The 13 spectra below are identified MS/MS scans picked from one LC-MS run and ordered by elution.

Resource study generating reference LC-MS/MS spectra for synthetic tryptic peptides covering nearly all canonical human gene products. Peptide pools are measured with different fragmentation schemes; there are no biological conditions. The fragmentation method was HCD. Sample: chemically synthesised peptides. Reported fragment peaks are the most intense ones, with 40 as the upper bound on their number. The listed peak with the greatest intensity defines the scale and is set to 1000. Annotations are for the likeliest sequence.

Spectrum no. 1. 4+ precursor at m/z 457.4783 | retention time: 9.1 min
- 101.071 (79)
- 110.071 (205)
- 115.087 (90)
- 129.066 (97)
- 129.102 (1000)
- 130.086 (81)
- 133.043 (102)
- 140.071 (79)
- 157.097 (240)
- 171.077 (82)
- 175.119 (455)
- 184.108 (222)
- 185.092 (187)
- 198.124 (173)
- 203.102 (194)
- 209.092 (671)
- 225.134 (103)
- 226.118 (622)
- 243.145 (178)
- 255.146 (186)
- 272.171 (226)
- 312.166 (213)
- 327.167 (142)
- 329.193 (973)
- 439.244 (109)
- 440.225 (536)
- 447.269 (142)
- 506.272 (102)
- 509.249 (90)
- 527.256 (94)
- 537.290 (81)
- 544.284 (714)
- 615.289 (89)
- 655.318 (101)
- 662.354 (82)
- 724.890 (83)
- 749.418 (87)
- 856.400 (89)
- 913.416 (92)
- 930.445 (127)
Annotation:
  175.119 y1
  272.171 y2
  329.193 y3
  544.284 y5
  243.145 b2
  255.146 y2-NH3
  312.166 y3-NH3
  439.244 y4-H2O
  440.225 y4-NH3
  527.256 y5-NH3
  655.318 y6-NH3
  225.134 b2-H2O
  226.118 b2-NH3
  157.097 int(PS-CO)
  185.092 int(PS)
  327.167 int(PQT)
  615.289 int(PQTKC(cam))
  101.071 immonium Q
  133.043 immonium C(cam)
Match: NKPQTKC(cam)PSGGQSQGPR (confidence 85%)
Modified residues: carbamidomethylation on C7
Error: -0.7 ppm
Matched intensity: 58%

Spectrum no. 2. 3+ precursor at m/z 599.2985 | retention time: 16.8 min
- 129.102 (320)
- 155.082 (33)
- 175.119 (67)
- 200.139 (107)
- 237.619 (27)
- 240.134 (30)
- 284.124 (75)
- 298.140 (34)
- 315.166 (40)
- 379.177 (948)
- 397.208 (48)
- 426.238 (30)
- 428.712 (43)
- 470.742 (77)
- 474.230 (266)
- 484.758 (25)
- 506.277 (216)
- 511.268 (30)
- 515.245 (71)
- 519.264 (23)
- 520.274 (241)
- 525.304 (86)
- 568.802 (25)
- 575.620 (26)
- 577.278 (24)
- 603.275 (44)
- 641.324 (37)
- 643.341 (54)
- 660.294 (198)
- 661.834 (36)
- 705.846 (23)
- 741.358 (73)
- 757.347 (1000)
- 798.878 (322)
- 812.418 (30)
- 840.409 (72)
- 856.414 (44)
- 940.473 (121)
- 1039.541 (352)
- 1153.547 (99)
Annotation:
  175.119 y1
  474.230 y4
  237.619 y4++
  603.275 y5
  660.294 y6
  757.347 y7
  379.177 y7++
  856.414 y8
  428.712 y8++
  1153.547 y11
  577.278 y11++
  641.324 y12++
  705.846 y13++
  741.358 y14++
  798.878 y15++
  575.620 y16+++
  200.139 b2
  315.166 b3
  515.245 b5
  643.341 b6
  940.473 b9
  470.742 b9++
  1039.541 b10
  520.274 b10++
  568.802 b11++
  661.834 b13++
  298.140 b3-NH3
  511.268 b10-H2O++
  155.082 int(PG)
  284.124 int(PGE)
  397.208 int(PAEV)
  426.238 int(AEKP)
Match: AKDAEKPAEVPGEPSDR (confidence 99%)
Modified residues: none
Error: -0.6 ppm
Matched intensity: 85%

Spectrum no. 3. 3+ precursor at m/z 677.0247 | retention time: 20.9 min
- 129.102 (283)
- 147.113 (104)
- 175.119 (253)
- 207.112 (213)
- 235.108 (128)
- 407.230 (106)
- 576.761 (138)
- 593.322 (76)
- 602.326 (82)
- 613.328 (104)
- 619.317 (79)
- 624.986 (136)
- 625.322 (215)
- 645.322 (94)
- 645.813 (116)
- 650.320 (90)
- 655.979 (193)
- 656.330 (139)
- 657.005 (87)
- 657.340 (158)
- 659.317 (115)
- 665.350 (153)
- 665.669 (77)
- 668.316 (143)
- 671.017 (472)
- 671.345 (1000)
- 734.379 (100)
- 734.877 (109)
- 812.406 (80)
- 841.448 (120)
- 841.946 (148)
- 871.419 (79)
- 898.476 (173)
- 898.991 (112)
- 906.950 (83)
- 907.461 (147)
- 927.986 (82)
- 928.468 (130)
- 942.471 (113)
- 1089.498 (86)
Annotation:
  147.113 y1
  407.230 y3
  734.379 y12++
  841.448 y14++
  235.108 b2
  129.102 y1-H2O
  657.340 y11-NH3++
  602.326 b10-H2O++
  207.112 a2
  671.017 p-H2O+++
  671.345 p-NH3+++
  734.877 y12++ M+1
  841.946 y14++ M+1
Match: SFLTLHQRTHTGDKPYK (confidence 90%)
Modified residues: none
Error: -0.9 ppm
Matched intensity: 48%

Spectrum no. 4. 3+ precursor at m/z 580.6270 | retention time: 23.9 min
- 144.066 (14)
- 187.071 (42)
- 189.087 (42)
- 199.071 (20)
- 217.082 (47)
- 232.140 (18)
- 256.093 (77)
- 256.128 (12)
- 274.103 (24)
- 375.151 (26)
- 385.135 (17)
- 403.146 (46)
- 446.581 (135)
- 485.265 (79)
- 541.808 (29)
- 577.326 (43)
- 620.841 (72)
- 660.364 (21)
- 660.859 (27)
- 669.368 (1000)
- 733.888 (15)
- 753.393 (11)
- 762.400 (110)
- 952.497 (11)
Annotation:
  232.140 y2
  485.265 y9++
  541.808 y10++
  577.326 y11++
  620.841 y12++
  669.368 y13++
  733.888 y14++
  762.400 y15++
  217.082 b2
  274.103 b3
  403.146 b4
  952.497 y9-NH3
  660.364 y13-H2O++
  660.859 y13-NH3++
  753.393 y15-H2O++
  199.071 b2-H2O
  256.093 b3-H2O
  385.135 b4-H2O
  189.087 a2
  375.151 a4
  187.071 int(GE)
  256.128 int(PSA)
Match: DTGEPSALPVQGRAEGR (confidence 99%)
Modified residues: none
Error: -0.4 ppm
Matched intensity: 92%

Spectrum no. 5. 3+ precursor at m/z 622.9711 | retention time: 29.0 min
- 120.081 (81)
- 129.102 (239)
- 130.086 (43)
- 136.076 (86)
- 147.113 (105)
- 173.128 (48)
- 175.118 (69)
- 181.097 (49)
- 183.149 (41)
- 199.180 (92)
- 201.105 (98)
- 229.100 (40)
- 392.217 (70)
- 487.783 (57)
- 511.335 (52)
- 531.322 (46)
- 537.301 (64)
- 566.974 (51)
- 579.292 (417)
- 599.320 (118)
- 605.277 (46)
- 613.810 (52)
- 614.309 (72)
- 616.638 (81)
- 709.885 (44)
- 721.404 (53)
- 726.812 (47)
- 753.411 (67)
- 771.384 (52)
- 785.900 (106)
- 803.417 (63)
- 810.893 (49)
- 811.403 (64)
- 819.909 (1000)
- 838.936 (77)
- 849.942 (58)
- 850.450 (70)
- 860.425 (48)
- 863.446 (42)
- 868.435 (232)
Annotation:
  175.118 y1
  531.322 y5
  771.384 y14++
  819.909 y15++
  868.435 y16++
  579.292 y16+++
  229.100 b2
  810.893 y15-H2O++
  811.403 y15-NH3++
  201.105 a2
  136.076 immonium Y
Match: MPPVSRSSYSEDIVGSR (confidence 90%)
Modified residues: none
Error: -1.4 ppm
Matched intensity: 51%

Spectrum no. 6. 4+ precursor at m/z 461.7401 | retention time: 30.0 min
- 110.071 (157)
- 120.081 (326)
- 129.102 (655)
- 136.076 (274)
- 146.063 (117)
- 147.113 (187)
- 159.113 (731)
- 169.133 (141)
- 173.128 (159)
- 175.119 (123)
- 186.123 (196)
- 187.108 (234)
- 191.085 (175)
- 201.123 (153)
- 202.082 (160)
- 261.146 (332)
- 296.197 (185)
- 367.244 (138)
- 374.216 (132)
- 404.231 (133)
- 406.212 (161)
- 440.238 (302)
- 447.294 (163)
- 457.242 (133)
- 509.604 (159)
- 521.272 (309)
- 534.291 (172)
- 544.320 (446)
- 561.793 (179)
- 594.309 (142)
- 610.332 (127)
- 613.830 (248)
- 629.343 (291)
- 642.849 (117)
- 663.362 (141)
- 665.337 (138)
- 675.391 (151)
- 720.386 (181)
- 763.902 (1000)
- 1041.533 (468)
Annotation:
  147.113 y1
  629.343 y5
  1041.533 y9
  521.272 y9++
  613.830 y11++
  663.362 y12++
  720.386 y13++
  763.902 y14++
  509.604 y14+++
  129.102 y1-H2O
  191.085 a2
  457.242 p-H2O++++
  110.071 immonium H
  120.081 immonium F
Match: MSVSNVGKPSDLPHTFK (confidence 90%)
Modified residues: none
Error: +0.8 ppm
Matched intensity: 45%

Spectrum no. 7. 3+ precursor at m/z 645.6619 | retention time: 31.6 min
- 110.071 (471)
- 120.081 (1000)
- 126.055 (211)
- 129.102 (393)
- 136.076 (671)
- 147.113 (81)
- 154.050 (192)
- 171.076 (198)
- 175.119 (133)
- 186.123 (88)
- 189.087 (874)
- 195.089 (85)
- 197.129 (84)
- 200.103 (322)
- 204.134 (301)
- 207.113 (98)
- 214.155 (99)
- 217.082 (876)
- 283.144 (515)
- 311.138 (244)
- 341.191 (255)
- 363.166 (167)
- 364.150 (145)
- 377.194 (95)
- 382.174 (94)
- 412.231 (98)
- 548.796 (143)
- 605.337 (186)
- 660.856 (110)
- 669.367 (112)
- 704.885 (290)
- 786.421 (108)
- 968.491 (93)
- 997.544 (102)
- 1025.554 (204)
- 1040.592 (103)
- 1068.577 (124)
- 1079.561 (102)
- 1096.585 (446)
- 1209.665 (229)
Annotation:
  147.113 y1
  204.134 y2
  341.191 y3
  412.231 y4
  1025.554 y9
  1096.585 y10
  548.796 y10++
  1209.665 y11
  605.337 y11++
  669.367 y12++
  704.885 y13++
  786.421 y14++
  217.082 b2
  364.150 b3
  129.102 y1-H2O
  186.123 y2-H2O
  1079.561 y10-NH3
  660.856 y12-NH3++
  189.087 a2
  195.089 int(HG)
  200.103 int(AQ)
  283.144 int(FY-CO)
  311.138 int(FY)
  363.166 int(YAQ)
  382.174 int(FYA)
  110.071 immonium H
  120.081 immonium F
  136.076 immonium Y
Match: SEFYAQIASERLQAHGK (confidence 99%)
Modified residues: none
Error: -0.4 ppm
Matched intensity: 85%

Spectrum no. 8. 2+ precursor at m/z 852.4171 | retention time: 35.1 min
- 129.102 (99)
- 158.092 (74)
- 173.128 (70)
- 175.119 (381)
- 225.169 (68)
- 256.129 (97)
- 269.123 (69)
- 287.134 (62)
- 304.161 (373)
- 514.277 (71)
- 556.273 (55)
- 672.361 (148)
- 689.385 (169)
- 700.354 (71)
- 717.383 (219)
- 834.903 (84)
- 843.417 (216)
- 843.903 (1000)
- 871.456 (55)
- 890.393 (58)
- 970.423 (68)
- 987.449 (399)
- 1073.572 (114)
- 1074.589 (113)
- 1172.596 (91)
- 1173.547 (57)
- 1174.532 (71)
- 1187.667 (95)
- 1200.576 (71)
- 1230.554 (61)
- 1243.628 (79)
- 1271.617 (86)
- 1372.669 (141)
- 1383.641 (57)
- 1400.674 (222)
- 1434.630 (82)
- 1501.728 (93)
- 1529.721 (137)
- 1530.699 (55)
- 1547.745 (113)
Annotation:
  175.119 y1
  304.161 y2
  890.393 y10
  987.449 y11
  1173.547 y12
  1230.554 y13
  1434.630 y15
  1547.745 y16
  717.383 b6
  871.456 b8
  1200.576 b13
  1271.617 b14
  1400.674 b15
  1529.721 b16
  158.092 y1-NH3
  287.134 y2-NH3
  970.423 y11-NH3
  1530.699 y16-NH3
  514.277 b5-NH3
  700.354 b6-NH3
  556.273 b12-H2O++
  1383.641 b15-NH3
  689.385 a6
  1172.596 a13
  1243.628 a14
  1372.669 a15
  843.417 p-H2O++
  843.903 p-NH3++
  269.123 int(PGGG)
Match: RLGFGWPGGGGSAAEER (confidence 99%)
Modified residues: none
Error: +1.2 ppm
Matched intensity: 81%

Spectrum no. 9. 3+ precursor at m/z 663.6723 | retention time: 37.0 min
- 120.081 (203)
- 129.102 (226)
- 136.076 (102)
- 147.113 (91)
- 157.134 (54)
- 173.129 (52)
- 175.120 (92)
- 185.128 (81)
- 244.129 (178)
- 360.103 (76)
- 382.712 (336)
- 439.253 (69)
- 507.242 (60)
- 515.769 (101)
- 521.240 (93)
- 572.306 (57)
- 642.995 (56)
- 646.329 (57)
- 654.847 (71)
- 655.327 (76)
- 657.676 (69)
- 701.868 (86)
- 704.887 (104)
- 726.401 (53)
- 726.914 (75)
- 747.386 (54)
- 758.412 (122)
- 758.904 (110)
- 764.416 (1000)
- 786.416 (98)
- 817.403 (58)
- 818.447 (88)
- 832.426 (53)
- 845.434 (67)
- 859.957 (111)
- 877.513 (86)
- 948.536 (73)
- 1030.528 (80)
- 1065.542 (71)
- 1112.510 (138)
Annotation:
  175.120 y1
  764.416 y6
  382.712 y6++
  439.253 y7++
  948.536 y8
  521.240 b9++
  1112.510 b10
  747.386 y6-NH3
  657.676 p-H2O+++
  157.134 int(AL-CO)
  185.128 int(AL)
  244.129 int(DK)
  120.081 immonium F
  136.076 immonium Y
Match: MDKEYVGFAALPNQLHR (confidence 90%)
Modified residues: none
Error: +0.6 ppm
Matched intensity: 54%

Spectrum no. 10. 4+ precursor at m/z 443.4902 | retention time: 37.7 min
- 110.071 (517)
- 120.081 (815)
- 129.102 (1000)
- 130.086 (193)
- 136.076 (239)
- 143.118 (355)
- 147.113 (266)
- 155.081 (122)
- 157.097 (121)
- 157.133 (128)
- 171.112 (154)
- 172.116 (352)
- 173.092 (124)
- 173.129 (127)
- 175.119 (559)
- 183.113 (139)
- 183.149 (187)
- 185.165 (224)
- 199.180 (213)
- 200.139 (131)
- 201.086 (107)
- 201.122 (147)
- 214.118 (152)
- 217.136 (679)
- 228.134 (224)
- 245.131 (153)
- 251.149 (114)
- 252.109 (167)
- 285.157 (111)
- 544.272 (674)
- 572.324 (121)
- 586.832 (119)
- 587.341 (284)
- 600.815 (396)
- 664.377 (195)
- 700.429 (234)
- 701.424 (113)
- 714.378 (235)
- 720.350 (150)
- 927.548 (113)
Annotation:
  175.119 y1
  544.272 y10++
  600.815 y11++
  714.378 y14++
  245.131 b2
  217.136 a2
  214.118 int(VGG)
  228.134 int(GGI)
  252.109 int(GGH)
  110.071 immonium H
  120.081 immonium F
Match: MLVGGIIGGHVSDRFGR (confidence 90%)
Modified residues: none
Error: -2.4 ppm
Matched intensity: 44%

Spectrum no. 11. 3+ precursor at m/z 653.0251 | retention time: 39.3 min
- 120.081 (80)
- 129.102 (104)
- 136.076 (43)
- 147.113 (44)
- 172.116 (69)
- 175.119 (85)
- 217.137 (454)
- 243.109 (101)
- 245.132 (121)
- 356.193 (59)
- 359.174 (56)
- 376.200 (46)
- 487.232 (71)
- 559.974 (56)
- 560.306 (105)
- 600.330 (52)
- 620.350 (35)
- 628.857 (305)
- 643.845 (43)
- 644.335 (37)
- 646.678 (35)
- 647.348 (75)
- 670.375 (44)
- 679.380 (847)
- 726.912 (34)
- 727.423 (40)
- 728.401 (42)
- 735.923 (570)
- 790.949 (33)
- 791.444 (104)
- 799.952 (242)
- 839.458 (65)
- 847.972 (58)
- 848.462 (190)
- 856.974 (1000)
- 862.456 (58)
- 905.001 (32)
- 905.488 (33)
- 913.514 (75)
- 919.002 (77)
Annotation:
  175.119 y1
  628.857 y11++
  679.380 y12++
  735.923 y13++
  799.952 y14++
  856.974 y15++
  913.514 y16++
  245.132 b2
  359.174 b3
  487.232 b4
  726.912 y13-H2O++
  790.949 y14-H2O++
  791.444 y14-NH3++
  847.972 y15-H2O++
  848.462 y15-NH3++
  905.001 y16-NH3++
  217.137 a2
  647.348 p-NH3+++
  243.109 int(NQ)
  356.193 int(INQ)
Match: MINQLTGTIQVAQRIDR (confidence 90%)
Modified residues: none
Error: -2.0 ppm
Matched intensity: 80%

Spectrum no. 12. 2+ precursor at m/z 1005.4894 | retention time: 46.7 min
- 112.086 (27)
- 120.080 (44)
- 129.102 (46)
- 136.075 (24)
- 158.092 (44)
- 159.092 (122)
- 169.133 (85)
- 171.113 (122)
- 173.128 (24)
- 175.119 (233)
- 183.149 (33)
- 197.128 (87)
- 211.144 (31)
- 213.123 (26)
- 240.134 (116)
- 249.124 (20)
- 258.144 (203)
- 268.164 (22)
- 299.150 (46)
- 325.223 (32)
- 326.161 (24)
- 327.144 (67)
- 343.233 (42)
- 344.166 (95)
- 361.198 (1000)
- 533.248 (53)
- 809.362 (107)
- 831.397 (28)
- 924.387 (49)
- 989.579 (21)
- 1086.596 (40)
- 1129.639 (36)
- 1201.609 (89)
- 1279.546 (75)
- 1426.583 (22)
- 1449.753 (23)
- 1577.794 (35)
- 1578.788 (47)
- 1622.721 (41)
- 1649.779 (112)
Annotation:
  175.119 y1
  361.198 y2
  533.248 y4
  809.362 y6
  924.387 y7
  171.113 b2
  258.144 b3
  1086.596 b10
  1201.609 b11
  1649.779 b15
  158.092 y1-NH3
  344.166 y2-NH3
  1279.546 y10-NH3
  1426.583 y11-NH3
  1622.721 y13-NH3
  240.134 b3-H2O
  169.133 int(PV-CO)
  183.149 int(LP-CO)
  197.128 int(PV)
  211.144 int(LP)
  249.124 int(FT)
  112.086 immonium R-NH3
  120.080 immonium F
  159.092 immonium W
Match: LGSLPVFTRDDFEGDWR (confidence 90%)
Modified residues: none
Error: -0.0 ppm
Matched intensity: 84%

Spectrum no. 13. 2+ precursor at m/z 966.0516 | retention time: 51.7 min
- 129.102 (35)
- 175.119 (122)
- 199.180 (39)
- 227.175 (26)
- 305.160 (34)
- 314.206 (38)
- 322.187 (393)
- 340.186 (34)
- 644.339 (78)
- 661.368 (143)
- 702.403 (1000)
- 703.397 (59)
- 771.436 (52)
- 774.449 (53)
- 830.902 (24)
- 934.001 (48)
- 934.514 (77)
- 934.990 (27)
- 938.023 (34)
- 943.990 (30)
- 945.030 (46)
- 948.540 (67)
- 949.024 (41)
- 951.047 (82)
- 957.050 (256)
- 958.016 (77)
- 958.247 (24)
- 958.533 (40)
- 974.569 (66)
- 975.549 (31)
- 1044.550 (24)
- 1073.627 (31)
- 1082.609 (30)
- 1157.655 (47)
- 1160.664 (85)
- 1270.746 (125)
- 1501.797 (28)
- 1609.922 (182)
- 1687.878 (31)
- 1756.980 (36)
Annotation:
  175.119 y1
  322.187 y2
  661.368 y5
  774.449 y6
  974.569 y8
  1073.627 y9
  1160.664 y10
  702.403 y12++
  227.175 b2
  314.206 b3
  771.436 b7
  1157.655 b11
  1270.746 b12
  1609.922 b15
  1756.980 b16
  305.160 y2-NH3
  644.339 y5-NH3
  1501.797 y13-NH3
  1687.878 y15-NH3
  199.180 a2
  957.050 p-H2O++
  340.186 int(PLE)
Match: LISVDSRSVSLLPLEFR (confidence 99%)
Modified residues: none
Error: -0.1 ppm
Matched intensity: 78%